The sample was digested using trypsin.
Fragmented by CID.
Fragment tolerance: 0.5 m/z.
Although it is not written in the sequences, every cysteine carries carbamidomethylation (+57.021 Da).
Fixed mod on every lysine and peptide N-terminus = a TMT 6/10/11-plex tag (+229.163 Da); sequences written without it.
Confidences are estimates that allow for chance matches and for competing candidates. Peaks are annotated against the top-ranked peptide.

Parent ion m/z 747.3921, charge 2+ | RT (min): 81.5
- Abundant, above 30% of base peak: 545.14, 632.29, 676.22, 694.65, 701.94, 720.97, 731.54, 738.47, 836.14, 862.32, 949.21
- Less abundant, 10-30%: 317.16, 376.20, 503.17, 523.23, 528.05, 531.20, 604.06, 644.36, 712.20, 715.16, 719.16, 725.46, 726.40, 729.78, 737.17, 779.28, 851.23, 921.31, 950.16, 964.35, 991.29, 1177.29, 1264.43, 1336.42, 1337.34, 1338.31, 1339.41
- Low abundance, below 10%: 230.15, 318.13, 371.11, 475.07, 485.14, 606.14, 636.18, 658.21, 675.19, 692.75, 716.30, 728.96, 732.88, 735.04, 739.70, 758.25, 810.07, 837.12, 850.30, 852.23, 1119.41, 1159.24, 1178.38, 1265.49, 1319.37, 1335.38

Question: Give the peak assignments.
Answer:
545.14	y4
658.21	y5
715.16	y6
862.32	y7
991.29	y8
1177.29	y9
317.16	b1
503.17	b2
632.29	b3
779.28	b4
836.14	b5
949.21	b6
1319.37	b9
528.05	y4-NH3
485.14	b2-H2O
475.07	a2
604.06	a3
921.31	a6
738.47	p-H2O 2+
716.30	y6 isotope
837.12	b5 isotope
950.16	b6 isotope
1178.38	y9 isotope

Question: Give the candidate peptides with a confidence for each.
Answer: SWEFGIPLCR
How sure: firm